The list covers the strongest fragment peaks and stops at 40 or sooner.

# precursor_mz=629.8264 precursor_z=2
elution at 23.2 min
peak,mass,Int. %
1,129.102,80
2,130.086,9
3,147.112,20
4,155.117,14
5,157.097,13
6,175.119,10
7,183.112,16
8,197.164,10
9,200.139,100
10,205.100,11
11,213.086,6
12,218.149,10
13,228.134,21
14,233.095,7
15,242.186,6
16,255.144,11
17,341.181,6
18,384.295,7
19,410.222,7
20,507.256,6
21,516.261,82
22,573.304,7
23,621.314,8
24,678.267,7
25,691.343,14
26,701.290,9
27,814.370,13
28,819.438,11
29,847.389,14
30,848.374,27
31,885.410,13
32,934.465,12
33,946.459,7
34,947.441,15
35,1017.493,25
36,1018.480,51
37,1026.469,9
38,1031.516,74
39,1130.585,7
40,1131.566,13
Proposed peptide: NLPDKAC(+57.02)ELAK
Est. probability: 99%
Formula: C53H91N15O18S
Monoisotopic mass: 1257.6387 Da
Error: -0.4 ppm
Matched intensity: 60%
Bond coverage: 6 of 10
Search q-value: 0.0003
Source protein: 14-3-3-like protein 2 (LOC116301142, A0A6P8IGQ7)
Residues: 190-200
Identified fragments:
| m/z | ion |
|---|---|
| 147.112 | y1 |
| 218.149 | y2 |
| 691.343 | y6 |
| 819.438 | y7 |
| 410.222 | y7++ |
| 934.465 | y8 |
| 1031.516 | y9 |
| 516.261 | y9++ |
| 228.134 | b2 |
| 129.102 | y1-H2O |
| 130.086 | y1-NH3 |
| 507.256 | y9-H2O++ |
| 200.139 | a2 |
| 621.314 | prec-NH3++ |
| 213.086 | int. PD |
| 341.181 | int. PDK |
| 701.290 | int. PDKAC(+57.02)E |

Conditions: Sample organism: Actinia fragacea. Sample details: material: nematocysts; extract: SDT buffer protein extract, trypsin digest. The proteins were cleaved with trypsin. Spectra were acquired on Q Exactive HF.